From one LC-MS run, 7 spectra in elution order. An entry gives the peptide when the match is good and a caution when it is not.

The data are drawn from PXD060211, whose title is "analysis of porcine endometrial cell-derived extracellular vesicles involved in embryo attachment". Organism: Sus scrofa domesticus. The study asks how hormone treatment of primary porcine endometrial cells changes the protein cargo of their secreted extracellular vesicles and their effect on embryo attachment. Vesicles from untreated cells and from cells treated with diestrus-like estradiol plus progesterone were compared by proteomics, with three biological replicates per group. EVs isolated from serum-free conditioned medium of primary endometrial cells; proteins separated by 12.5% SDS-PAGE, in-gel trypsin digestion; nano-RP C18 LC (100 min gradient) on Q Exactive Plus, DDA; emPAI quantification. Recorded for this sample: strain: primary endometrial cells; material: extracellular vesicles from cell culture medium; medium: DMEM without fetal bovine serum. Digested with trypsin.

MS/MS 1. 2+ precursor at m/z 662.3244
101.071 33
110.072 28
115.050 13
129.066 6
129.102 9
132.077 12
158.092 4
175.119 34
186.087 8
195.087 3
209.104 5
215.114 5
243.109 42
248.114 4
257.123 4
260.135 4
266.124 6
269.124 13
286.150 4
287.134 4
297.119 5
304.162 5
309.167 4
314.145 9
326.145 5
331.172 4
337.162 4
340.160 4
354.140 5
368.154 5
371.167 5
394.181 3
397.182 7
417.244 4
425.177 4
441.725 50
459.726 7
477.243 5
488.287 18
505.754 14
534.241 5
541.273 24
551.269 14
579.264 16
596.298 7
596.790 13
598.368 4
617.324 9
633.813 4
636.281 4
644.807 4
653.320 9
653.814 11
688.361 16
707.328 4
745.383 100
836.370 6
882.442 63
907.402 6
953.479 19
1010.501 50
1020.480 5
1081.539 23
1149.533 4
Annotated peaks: 101.071 Q immonium, 110.072 H immonium, 115.050 b2, 129.066 int(AG), 158.092 y1-NH3, 175.119 y1, 186.087 int(GQ), 195.087 int(HG), 209.104 int(AH), 215.114 a3, 243.109 b3, 257.123 int(GQA), 266.124 int(GAH), 286.150 y2-H2O, 287.134 y2-NH3, 297.119 b4-NH3, 304.162 y2, 314.145 b4, 337.162 int(AGAH), 354.140 b5-NH3, 371.167 b5, 417.244 y3, 425.177 b6-NH3, 441.725 y8++, 477.243 y9++, 488.287 y4, 505.754 y10++, 541.273 y11++, 551.269 a7, 579.264 b7, 596.298 y12-H2O++, 596.790 y12-NH3++, 617.324 y5, 633.813 y13++, 636.281 b8, 653.320 parent-H2O++, 653.814 parent-NH3++, 688.361 y6, 707.328 b9, 745.383 y7, 836.370 b10, 882.442 y8, 907.402 b11, 953.479 y9, 1010.501 y10, 1020.480 b12, 1081.539 y11, 1149.533 b13
Leading candidate: GGQAGAHGAEALER (confidence 0.99)

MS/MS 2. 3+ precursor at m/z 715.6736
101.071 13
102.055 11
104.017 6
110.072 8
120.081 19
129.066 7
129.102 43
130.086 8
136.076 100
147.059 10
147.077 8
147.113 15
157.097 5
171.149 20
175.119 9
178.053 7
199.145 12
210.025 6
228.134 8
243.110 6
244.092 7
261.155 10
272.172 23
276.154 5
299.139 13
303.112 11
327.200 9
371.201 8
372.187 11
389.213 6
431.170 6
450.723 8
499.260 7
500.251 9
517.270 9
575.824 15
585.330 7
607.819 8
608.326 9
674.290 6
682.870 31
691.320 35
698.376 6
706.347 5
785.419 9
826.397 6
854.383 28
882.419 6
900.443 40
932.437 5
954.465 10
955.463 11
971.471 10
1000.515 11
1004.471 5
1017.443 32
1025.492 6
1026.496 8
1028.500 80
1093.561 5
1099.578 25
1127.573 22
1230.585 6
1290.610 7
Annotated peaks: 101.071 Q immonium, 102.055 E immonium, 129.066 int(AG), 129.102 y1-H2O, 130.086 y1-NH3, 136.076 Y immonium, 147.113 y1, 157.097 int(GV), 228.134 int(AGV), 243.110 int(QN), 244.092 int(DAG), 261.155 y2, 303.112 int(C[+71.0371]Q), 371.201 y3-H2O, 372.187 y3-NH3, 389.213 y3, 431.170 int(C[+71.0371]QQ), 450.723 b8++, 499.260 y4-H2O, 500.251 y4-NH3, 517.270 y4, 585.330 b5, 674.290 y5-NH3, 691.320 y5, 785.419 b7, 854.383 y6, 882.419 b8-H2O, 900.443 b8, 954.465 b9-NH3, 955.463 b9-NH3 13C, 971.471 b9, 1017.443 y7, 1028.500 b10, 1099.578 a11, 1127.573 b11, 1290.610 b12
Leading candidate: ISRVEAEDAGVYYC[+71.0371]QQNK at M+1 (confidence 0.90)

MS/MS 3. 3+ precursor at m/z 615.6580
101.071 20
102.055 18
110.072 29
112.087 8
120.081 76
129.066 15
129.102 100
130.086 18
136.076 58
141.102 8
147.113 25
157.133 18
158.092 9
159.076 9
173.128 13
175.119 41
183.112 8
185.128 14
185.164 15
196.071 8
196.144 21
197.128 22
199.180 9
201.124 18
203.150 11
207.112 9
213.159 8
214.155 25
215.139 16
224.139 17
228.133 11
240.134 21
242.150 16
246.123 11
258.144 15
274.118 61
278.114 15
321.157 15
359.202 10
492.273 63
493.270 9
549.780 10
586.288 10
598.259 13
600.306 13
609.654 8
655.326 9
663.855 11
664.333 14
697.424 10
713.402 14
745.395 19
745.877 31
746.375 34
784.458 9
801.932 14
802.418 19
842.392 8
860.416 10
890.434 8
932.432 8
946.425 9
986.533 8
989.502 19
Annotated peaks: 101.071 a1, 112.087 R-NH3 immonium, 136.076 Y immonium, 158.092 y1-NH3, 175.119 y1, 214.155 a2, 224.139 b2-H2O, 240.134 int(TGV-H2O), 242.150 b2, 258.144 int(TGV), 359.202 y3, 549.780 y10++, 600.306 y11++, 609.654 parent-H2O+++, 655.326 y12-H2O++, 664.333 y12++, 713.402 y7, 745.877 y13++, 746.375 y13++ 13C, 802.418 y14++
Leading candidate: QLIYQTNS(+27.99)RPTGVPSR (confidence 0.75) or QLIYQT(+27.99)NSRPTGVPSR (confidence 0.10)

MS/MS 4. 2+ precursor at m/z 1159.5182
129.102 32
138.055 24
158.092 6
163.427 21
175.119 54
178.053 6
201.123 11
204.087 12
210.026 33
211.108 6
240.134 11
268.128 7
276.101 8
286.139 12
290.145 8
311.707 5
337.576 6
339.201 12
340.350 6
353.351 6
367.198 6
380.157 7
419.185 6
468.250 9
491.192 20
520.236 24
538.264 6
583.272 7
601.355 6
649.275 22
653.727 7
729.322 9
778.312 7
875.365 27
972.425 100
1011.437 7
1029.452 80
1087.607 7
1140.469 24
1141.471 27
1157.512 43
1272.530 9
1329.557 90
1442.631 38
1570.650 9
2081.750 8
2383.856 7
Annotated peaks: 158.092 y1-NH3, 175.119 y1, 201.123 a2, 211.108 b2-H2O, 268.128 b3-H2O, 276.101 int(M(+15.99)Q), 286.139 b3, 290.145 y2, 367.198 b4-H2O, 419.185 y3, 468.250 b5-H2O, 491.192 int(TNM(+15.99)Q), 520.236 y4, 583.272 b6-NH3, 649.275 y5, 729.322 b7-H2O, 778.312 y6, 875.365 y7, 972.425 y8, 1011.437 y9-H2O, 1029.452 y9, 1140.469 y10-NH3, 1141.471 y10-NH3 13C, 1157.512 y10, 1272.530 y11, 1329.557 y12, 1442.631 b14
Leading candidate: EVGVTNM(+15.99)QLGDQGPPEETEDR at M+1 (confidence 0.99)

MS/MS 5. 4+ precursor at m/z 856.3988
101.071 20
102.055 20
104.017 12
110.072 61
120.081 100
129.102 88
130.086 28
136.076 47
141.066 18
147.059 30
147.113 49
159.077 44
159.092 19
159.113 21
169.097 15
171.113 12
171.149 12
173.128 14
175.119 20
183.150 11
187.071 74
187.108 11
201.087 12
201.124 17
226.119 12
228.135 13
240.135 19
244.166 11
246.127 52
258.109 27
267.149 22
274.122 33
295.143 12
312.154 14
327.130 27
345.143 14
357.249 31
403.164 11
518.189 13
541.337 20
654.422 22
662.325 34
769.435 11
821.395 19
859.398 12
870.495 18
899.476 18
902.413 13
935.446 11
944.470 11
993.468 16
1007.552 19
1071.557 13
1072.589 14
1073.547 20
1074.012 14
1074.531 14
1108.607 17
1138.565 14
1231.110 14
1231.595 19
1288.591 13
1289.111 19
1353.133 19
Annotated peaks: 102.055 E immonium, 110.072 H immonium, 120.081 F immonium, 129.102 y1-H2O, 130.086 y1-NH3, 147.113 y1, 159.077 a2, 159.092 W immonium, 159.113 int(SV-CO), 169.097 int(SV-H2O), 173.128 int(TV-CO), 187.071 b2, 187.108 int(SV), 201.087 int(EA), 201.124 int(TV), 246.127 int(VC[+71.0371]-CO), 258.109 b3, 274.122 int(VC[+71.0371]), 327.130 b4-H2O, 345.143 b4, 357.249 y3, 403.164 int(C[+71.0371]VE), 518.189 int(C[+71.0371]VED), 541.337 y5, 654.422 y6, 769.435 y7, 859.398 y22+++, 870.495 y8, 902.413 y23+++, 935.446 y24+++, 993.468 y25+++, 1007.552 y9, 1073.547 y19++, 1108.607 y10, 1231.110 y21++, 1288.591 y22++, 1353.133 y23++
Leading candidate: GEASVC[+71.0371]VEDWESGDRFTC[+71.0371]TVTHTDLPSPLK at M+1 (confidence 0.90)

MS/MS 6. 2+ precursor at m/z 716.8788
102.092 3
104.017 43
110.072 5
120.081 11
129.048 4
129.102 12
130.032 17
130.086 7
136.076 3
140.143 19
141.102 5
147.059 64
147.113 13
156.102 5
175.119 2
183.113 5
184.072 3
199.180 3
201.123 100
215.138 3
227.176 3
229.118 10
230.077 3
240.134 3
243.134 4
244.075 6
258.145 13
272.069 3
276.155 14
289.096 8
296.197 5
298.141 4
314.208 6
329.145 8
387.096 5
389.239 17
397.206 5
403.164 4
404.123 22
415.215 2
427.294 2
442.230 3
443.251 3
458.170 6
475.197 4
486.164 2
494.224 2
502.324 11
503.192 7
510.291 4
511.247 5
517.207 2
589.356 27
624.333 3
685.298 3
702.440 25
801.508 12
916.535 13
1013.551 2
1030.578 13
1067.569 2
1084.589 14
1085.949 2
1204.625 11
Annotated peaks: 129.102 y1-H2O, 130.086 y1-NH3, 147.113 y1, 199.180 int(LL-CO), 201.123 a2, 215.138 int(LE-CO), 227.176 int(LL), 229.118 b2, 230.077 int(ND), 243.134 int(LE), 258.145 y2-H2O, 276.155 y2, 289.096 int(C[+71.0371]N), 296.197 int(LSL-H2O), 314.208 int(LSL), 329.145 int(NDV), 389.239 y3, 403.164 b3, 404.123 int(C[+71.0371]ND), 427.294 int(LSLL), 442.230 int(NDVL), 443.251 int(SLLE), 502.324 y4, 503.192 int(C[+71.0371]NDV), 517.207 b4, 589.356 y5, 702.440 y6, 801.508 y7, 916.535 y8, 1013.551 y9-NH3, 1030.578 y9, 1204.625 y10
Leading candidate: DIC[+71.0371]NDVLSLLEK (confidence 0.90)

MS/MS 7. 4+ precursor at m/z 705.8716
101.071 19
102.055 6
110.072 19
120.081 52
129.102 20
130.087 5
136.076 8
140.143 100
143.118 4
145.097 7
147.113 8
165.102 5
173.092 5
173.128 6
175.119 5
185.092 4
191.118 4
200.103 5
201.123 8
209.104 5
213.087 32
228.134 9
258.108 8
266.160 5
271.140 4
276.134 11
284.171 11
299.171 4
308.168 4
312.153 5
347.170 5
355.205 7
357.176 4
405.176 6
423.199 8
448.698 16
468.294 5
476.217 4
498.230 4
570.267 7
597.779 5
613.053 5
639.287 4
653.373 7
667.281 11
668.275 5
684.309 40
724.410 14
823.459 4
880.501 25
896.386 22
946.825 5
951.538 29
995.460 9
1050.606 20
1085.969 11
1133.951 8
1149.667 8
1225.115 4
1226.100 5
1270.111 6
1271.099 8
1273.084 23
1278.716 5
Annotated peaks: 101.071 Q immonium, 110.072 H immonium, 120.081 F immonium, 129.102 y1-H2O, 130.087 y1-NH3, 143.118 a2, 147.113 y1, 185.092 int(PD-CO), 200.103 int(QA), 209.104 int(AH), 213.087 int(PD), 228.134 int(VQ), 266.160 y2-H2O, 271.140 int(QAA), 284.171 y2, 299.171 int(VQA), 308.168 b3, 312.153 int(PDV), 355.205 y3, 423.199 b4, 448.698 b8++, 468.294 y4, 498.230 b9++, 570.267 b5, 597.779 b11++, 653.373 y6, 667.281 b6-NH3, 684.309 b6, 724.410 y7, 880.501 y9, 896.386 b8, 951.538 y10, 995.460 b9, 1050.606 y11, 1149.667 y12
Leading candidate: LGHDFNPDVQAAFQ(+0.98)KVVAGVANALAHK at M+2 (confidence 0.60) or LGHDFNPDVQAAFQKVVAGVANALAHK at M+3 (confidence 0.20)